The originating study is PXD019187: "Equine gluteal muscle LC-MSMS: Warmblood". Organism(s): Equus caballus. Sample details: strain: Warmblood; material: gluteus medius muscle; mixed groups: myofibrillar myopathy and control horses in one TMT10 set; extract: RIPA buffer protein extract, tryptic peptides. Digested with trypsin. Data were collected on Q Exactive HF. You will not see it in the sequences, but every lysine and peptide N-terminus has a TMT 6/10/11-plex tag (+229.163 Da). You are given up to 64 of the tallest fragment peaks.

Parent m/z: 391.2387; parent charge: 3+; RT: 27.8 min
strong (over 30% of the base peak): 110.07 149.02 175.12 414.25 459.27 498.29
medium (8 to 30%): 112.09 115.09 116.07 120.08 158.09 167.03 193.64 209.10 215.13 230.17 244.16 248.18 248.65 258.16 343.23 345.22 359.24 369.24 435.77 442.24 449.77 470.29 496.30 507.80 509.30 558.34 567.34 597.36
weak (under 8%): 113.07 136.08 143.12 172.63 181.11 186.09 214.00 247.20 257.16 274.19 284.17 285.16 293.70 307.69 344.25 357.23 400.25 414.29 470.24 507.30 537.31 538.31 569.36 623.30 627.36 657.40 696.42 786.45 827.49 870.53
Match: REVVNAVR
Est. probability: 99%
Modifications: only the fixed ones | Chemical formula: C47[13C]4H91N16[15N]O14 | Calculated monoisotopic mass: 1170.7036 Da | Precursor mass error: -7.9 ppm | Intensity explained: 48% | Cleavages seen: 7 of 7 | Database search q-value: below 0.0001 | Observed mass: 1170.694 Da
Identified fragments:
- 112.09: immonium R-NH3
- 158.09: y1-NH3+
- 175.12: y1+
- 186.09: int(NA)
- 193.64: b1++
- 230.17: whole tag
- 257.16: y2-NH3+
- 258.16: b2++
- 274.19: y2+
- 285.16: int(VNA)
- 307.69: b3++
- 345.22: y3+
- 357.23: b4++
- 414.25: b5++
- 442.24: y4-NH3+
- 449.77: b6++
- 459.27: y4+
- 498.29: b2-NH3+
- 558.34: y5+
- 597.36: b3-NH3+
- 657.40: y6+
- 696.42: b4-NH3+
- 786.45: y7+
- 827.49: b5+